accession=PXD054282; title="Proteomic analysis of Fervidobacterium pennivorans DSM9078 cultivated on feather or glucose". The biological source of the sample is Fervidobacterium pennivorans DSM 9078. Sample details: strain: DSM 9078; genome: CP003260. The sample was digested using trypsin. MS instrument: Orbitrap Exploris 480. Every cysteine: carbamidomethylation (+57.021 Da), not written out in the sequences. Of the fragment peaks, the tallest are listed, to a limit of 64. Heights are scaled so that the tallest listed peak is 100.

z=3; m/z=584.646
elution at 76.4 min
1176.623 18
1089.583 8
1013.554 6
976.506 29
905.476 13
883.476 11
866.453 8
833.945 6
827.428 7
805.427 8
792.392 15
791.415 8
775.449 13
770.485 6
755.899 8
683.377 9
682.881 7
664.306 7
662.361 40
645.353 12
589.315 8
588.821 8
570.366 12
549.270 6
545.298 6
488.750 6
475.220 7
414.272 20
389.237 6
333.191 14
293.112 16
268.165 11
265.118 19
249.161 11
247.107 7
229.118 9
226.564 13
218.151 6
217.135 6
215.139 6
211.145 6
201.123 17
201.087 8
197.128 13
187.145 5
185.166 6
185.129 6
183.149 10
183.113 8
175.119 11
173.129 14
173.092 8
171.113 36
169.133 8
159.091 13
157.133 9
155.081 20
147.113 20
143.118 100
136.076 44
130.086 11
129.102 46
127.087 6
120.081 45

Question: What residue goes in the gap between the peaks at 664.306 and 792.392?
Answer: The two peaks differ by 128.086; this matches lysine (K), residue mass 128.095.

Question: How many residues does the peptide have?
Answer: 15 residues.

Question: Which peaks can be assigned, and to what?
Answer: 129.102 [y1-H2O+], 130.086 [y1-NH3+], 136.076 [Y immonium], 143.118 [a2+], 147.113 [y1+], 157.133 [internal IA-CO], 159.091 [W immonium], 171.113 [b2+], 173.129 [internal LS-CO], 183.113 [internal LS-H2O], 185.129 [internal IA], 201.123 [internal LS], 229.118 [internal VE], 265.118 [internal EY-CO], 293.112 [internal EY], 333.191 [y2+], 488.750 [y8++], 545.298 [y9++], 549.270 [y4+], 588.821 [y10++], 645.353 [y11++], 664.306 [y5+], 791.415 [y13++], 792.392 [y6+], 905.476 [y7+], 976.506 [y8+], 1089.583 [y9+], 1176.623 [y10+]

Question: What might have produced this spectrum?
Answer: AVEYLSIALKDSEWK
Conf.: firm, 99%

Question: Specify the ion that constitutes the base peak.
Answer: m/z 143.118 corresponds to a2+, i.e. the first 2 residues (AV), charge 1+, minus CO.

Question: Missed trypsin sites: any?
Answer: 1; cleavage was missed after K10.

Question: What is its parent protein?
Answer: HEAT repeat-containing protein (Ferpe_1712, H9UE25), residues 312 to 326.

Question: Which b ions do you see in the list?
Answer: b2.